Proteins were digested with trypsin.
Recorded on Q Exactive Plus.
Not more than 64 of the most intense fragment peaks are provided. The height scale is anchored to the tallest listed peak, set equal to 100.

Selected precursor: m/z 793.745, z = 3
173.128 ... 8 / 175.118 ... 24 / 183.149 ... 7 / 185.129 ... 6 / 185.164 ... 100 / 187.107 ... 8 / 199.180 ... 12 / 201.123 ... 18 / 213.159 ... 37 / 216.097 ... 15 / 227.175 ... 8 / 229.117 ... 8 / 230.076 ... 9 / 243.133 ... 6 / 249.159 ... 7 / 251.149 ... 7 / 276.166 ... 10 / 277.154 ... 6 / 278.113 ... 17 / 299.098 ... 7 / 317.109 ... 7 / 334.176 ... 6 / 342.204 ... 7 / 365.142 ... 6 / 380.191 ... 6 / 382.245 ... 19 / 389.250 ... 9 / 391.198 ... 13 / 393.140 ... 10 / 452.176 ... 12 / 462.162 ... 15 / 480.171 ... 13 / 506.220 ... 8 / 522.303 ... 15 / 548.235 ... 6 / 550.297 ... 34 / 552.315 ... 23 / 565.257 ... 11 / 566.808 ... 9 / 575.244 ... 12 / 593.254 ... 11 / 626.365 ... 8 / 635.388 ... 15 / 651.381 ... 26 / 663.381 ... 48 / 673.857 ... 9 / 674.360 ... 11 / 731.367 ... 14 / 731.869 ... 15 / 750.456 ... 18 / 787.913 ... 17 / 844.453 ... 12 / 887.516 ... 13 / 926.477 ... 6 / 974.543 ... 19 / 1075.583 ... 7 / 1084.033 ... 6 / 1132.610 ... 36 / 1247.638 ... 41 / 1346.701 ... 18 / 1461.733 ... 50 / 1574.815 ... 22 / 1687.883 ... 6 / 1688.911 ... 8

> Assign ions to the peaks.
y_1 +R (175.118) | y_2 +T (276.166) | y_3 +L (389.250) | y_4 +Y (552.315) | y_5 +V (651.381) | y_6 +V (750.456) | y_7 +H (887.516) | y_8 +S (974.543) | y_9 +T (1075.583) | y_10²⁺ +G (566.808) | y_12 +VD (1346.701) | y_12²⁺ (673.857) | y_13 +D (1461.733) | y_13²⁺ (731.367) | y_14 +I (1574.815) | y_14²⁺ (787.913) | y_15 +L (1687.883) | y_15²⁺ (844.453) | y_20²⁺ (1084.033) | b_2 +VL (213.159) | a_2 (185.164) | internal-LS-CO (173.128) | internal-LI-CO (199.180) | internal-LS (201.123) | internal-LI (227.175) | internal-ID (229.117) | internal-DGG (230.076) | internal-YL-CO (249.159) | internal-YL (277.154) | internal-GGY (278.113) | internal-SDGG (317.109) | internal-GYL (334.176) | internal-LID (342.204) | internal-GGYL (391.198) | internal-DGGY (393.140) | y_12²⁺ iso1 (674.360) | y_13²⁺ iso1 (731.869)

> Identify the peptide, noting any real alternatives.
VLSDGGYLIDVDGTSHVVYLTR, 0.99

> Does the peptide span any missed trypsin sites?
Missed sites: 0.